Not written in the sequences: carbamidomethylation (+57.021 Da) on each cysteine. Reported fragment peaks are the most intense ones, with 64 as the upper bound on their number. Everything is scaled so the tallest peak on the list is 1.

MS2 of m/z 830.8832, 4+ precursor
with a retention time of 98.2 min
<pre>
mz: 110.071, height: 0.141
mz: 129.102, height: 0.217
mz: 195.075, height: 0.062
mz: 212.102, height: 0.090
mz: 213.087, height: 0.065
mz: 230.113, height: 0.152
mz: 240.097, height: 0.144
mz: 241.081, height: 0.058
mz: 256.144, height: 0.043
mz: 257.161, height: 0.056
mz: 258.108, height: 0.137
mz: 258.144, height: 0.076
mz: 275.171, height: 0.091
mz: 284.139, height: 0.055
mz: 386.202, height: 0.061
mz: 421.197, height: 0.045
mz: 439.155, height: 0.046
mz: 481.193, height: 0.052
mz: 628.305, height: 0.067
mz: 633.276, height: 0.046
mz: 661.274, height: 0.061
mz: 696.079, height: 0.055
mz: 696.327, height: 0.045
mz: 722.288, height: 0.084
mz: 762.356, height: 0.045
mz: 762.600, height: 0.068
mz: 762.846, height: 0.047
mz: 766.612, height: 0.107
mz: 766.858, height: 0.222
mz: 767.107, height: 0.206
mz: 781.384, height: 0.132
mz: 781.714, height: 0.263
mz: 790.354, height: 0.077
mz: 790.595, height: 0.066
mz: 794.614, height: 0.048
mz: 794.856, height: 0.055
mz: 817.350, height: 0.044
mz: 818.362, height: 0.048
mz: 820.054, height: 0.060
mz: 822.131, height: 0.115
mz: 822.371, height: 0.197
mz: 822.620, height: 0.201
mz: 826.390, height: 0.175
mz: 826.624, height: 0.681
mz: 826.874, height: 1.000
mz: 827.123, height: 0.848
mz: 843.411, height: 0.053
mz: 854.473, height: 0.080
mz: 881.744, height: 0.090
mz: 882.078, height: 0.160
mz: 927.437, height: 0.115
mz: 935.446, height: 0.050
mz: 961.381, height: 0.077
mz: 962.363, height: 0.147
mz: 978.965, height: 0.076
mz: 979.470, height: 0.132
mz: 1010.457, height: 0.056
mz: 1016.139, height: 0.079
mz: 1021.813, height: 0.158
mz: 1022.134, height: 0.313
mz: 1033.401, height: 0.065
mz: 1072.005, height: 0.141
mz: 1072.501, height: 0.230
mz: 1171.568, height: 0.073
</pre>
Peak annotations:
275.17  y2 +QK
628.31  y5 +SHE
854.47  y7 +LL
935.45  y16++
978.97  y17++ +S
1072.01  y19++ +GE
1171.57  y21++ +AK
781.38  y21+++
881.74  y24+++ +GEN[Deamidated]
1021.81  y27+++ +PWH
766.61  y27++++
258.11  b2 +QE
129.10  y1-H2O
257.16  y2-H2O
258.14  y2-NH3
386.20  y3-H2O
240.10  b2-H2O
241.08  b2-NH3
661.27  b5-NH3
961.38  b8-H2O
962.36  b8-NH3
481.19  b8-H2O++
1033.40  b9-NH3
230.11  a2
826.39  precursor-H2O++++
826.62  precursor-NH3++++
421.20  internal PWH
439.16  internal HGEN[Deamidated]
722.29  internal PWHGEN[Deamidated]
110.07  imm H
766.86  y27++++ 13C
767.11  y27++++ 13C2
781.71  y21+++ 13C
826.87  precursor-NH3++++ 13C
827.12  precursor-NH3++++ 13C2
882.08  y24+++ 13C
979.47  y17++ 13C
1072.50  y19++ 13C
Possible sequences:
- QEPWHGEN[Deamidated]AKGESGQSTNREQDLLSHEQK (65%)
- QEPWHGENAKGESGQSTN[Deamidated]REQDLLSHEQK (15%)
- QEPWHGENAKGESGQSTNREQ[Deamidated]DLLSHEQK (5%)
Too few site-determining ions to place the modification firmly.
Organism: Homo sapiens

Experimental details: The sample material stems from Homo sapiens. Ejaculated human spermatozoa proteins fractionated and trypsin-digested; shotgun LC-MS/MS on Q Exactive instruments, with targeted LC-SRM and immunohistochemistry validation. Experimental condition: material: ejaculated spermatozoa. Proteins were digested with trypsin. Fragmented by HCD.